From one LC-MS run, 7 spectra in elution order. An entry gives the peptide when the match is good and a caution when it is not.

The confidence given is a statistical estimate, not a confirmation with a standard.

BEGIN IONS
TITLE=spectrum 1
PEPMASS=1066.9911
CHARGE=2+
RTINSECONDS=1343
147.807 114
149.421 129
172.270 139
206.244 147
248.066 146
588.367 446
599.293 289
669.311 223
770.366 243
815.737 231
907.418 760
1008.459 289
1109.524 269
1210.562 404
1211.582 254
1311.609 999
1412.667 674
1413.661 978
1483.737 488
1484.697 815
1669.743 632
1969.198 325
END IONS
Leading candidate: STTSSGGAATTTTTHTTYETR via the M+1 peak [90%]
Interpreted peaks: y_5 at 669.311, y_6 at 770.366, y_7 at 907.418, y_8 at 1008.459, y_9 at 1109.524, y_10 at 1210.562, y_11 at 1311.609, y_12 at 1412.667, y_12 M+1 at 1413.661

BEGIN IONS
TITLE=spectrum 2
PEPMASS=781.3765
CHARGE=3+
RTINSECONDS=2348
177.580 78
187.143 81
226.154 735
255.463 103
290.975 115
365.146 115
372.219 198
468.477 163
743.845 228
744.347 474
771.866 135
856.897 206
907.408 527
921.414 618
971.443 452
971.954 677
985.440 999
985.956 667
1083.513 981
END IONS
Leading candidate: FREVEEGGERPAEPEEQPKQ via the M+1 peak [60%]; or something else [40%]
Interpreted peaks: y_3 at 372.219, b_13²⁺ at 743.845, b_15²⁺ at 856.897, b_16²⁺ at 921.414, b_17²⁺ at 985.440, b_13²⁺ M+1 at 744.347

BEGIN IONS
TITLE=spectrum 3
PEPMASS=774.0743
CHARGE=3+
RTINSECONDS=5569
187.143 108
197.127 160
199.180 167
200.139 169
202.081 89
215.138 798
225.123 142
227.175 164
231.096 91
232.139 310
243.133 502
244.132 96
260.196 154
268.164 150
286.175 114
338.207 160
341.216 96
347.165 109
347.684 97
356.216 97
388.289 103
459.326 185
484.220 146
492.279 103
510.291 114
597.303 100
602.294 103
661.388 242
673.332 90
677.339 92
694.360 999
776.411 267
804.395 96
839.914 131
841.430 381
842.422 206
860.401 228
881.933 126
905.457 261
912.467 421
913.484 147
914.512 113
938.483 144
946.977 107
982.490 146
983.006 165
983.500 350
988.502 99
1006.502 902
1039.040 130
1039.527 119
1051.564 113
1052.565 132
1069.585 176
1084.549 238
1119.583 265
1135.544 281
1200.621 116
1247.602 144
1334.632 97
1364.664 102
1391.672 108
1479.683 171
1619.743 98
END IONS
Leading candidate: ELLATIAKDNMITEDSDAKLK via the M+1 peak [99%]
Interpreted peaks: y_2 at 260.196, y_3 at 388.289, y_4 at 459.326, y_6 at 661.388, y_7 at 776.411, y_8 at 905.457, y_9 at 1006.502, y_10 at 1119.583, y_12 at 1364.664, y_13 at 1479.683, y_14²⁺ at 804.395, y_15²⁺ at 839.914, y_17²⁺ at 946.977, y_18²⁺ at 982.490, y_19²⁺ at 1039.040, b_2 at 243.133, b_3 at 356.216, b_10 at 1069.585, b_11 at 1200.621, b_2-H2O at 225.123, b_3-H2O at 338.207, b_5-H2O at 510.291, b_10-H2O at 1051.564, b_10-NH3 at 1052.565, a_2 at 215.138, int(LL-CO) at 199.180, int(AK) at 200.139, int(LL) at 227.175, int(TE) at 231.096, int(LAT-H2O) at 268.164, int(LAT) at 286.175

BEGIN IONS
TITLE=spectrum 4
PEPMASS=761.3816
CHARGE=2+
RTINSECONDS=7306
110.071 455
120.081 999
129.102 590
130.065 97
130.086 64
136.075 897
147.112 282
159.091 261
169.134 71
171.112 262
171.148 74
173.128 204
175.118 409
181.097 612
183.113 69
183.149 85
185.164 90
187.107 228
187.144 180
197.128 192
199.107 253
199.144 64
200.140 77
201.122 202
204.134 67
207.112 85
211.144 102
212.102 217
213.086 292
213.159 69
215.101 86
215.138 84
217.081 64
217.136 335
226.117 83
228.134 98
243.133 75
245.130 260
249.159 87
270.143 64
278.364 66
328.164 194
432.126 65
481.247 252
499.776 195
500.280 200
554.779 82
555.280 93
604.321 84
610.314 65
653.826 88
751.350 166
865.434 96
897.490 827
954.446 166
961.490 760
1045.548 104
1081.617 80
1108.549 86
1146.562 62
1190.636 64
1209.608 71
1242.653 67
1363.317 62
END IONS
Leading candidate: DVPTFPLM(ox)GSVWR via the M+1 peak [99%]
Interpreted peaks: y_1 at 175.118, y_5 at 604.321, y_6 at 751.350, y_8 at 961.490, y_8²⁺ at 481.247, y_9 at 1108.549, y_9²⁺ at 554.779, y_10 at 1209.608, y_11²⁺ at 653.826, b_2 at 215.101, y_8-CH4SO at 897.490, y_11-CH4SO at 1242.653, a_2 at 187.107, imm. F at 120.081, imm. W at 159.091, y_9²⁺ M+1 at 555.280

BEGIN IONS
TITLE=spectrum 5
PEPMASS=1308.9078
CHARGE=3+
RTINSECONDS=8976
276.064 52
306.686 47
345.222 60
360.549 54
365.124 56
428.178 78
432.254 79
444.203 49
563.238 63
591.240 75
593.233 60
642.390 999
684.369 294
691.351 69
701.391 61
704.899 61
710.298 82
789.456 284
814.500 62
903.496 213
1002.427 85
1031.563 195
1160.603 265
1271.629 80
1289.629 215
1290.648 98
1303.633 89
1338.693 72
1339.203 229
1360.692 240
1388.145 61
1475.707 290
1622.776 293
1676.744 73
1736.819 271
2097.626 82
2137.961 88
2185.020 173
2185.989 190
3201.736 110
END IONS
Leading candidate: VLGFC(cam)DYFM(ox)PSDQYPMGYNFDAEEQNFPLSGLR via the M+1 peak [75%]; or VLGFC(cam)DYFMPSDQYPM(ox)GYNFDAEEQNFPLSGLR via the M+1 peak [15%]; or something else [10%]
Interpreted peaks under the best match: y_3 at 345.222, y_4 at 432.254, y_6 at 642.390, y_7 at 789.456, y_8 at 903.496, y_9 at 1031.563, y_10 at 1160.603, y_11 at 1289.629, y_12 at 1360.692, y_13 at 1475.707, y_14 at 1622.776, y_15 at 1736.819, y_19 at 2185.020, y_24²⁺ at 1388.145, b_8 at 1002.427, y_11-H2O at 1271.629, int(C(cam)D) at 276.064, int(GFC(cam)) at 365.124, int(PSDQ) at 428.178, int(PSDQY) at 591.240, int(PMGYNF) at 710.298

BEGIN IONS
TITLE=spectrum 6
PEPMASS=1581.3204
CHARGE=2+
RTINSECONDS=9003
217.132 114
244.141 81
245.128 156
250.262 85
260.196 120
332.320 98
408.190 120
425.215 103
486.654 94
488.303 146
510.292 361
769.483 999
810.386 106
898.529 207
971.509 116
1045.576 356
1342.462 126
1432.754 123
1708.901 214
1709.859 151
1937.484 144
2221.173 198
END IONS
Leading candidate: ISPFYYGLGIQNVYDNGTIFEPAILDIK via the M+1 peak [30%]; or ISPFYYGLGIQNVYDN(deam)GTIFEPAILDIK [25%]; or something else [45%]
Interpreted peaks under the best match: y_2 at 260.196, y_4 at 488.303, y_7 at 769.483, y_8 at 898.529, y_9 at 1045.576, y_15 at 1708.901, b_7-H2O at 810.386, int(PF-CO) at 217.132, int(PF) at 245.128, int(PFY) at 408.190, int(PAILD) at 510.292

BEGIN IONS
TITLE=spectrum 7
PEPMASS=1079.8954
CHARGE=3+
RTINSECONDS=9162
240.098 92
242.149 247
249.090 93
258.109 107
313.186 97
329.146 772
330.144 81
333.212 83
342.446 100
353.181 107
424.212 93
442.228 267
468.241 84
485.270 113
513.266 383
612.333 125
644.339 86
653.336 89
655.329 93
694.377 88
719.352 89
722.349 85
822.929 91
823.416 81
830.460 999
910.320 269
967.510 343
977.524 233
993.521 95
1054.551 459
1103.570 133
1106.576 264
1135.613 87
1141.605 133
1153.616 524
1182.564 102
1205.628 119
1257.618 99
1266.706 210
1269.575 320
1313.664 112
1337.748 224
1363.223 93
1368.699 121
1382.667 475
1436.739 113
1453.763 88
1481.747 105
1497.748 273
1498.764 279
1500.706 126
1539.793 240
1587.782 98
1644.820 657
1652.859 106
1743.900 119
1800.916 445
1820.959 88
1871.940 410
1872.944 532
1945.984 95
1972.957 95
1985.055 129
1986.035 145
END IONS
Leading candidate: AEQLAVTFTAGYIAGVFC(cam)AIVSHPADTIVSK via the M+1 peak [99%]
Interpreted peaks: y_3 at 333.212, y_8 at 830.460, y_9 at 967.510, y_10 at 1054.551, y_11 at 1153.616, y_12 at 1266.706, y_13 at 1337.748, y_14 at 1497.748, y_15 at 1644.820, y_15²⁺ at 822.929, y_16 at 1743.900, y_17 at 1800.916, y_18 at 1871.940, y_19 at 1985.055, b_3 at 329.146, b_4 at 442.228, b_5 at 513.266, b_6 at 612.333, b_14 at 1436.739, y_11-H2O at 1135.613, b_4-H2O at 424.212, a_5 at 485.270, int(EQ-H2O) at 240.098, int(QL) at 242.149, int(EQ) at 258.109, int(QLA) at 313.186, y_14 M+1 at 1498.764, y_18 M+1 at 1872.944

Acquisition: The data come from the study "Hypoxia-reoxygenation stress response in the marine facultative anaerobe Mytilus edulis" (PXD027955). The analysed material came from Mytilus edulis. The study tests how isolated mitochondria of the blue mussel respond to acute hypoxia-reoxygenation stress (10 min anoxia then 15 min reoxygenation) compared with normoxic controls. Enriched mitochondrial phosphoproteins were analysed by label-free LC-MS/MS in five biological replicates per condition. Experimental condition: material: digestive gland mitochondria; extract: phosphoprotein enrichment; treatment: hypoxia-reoxygenation (10 min anoxia, 15 min reoxygenation). The enzyme used for digestion was trypsin. Mass spectrometer used: Q Exactive.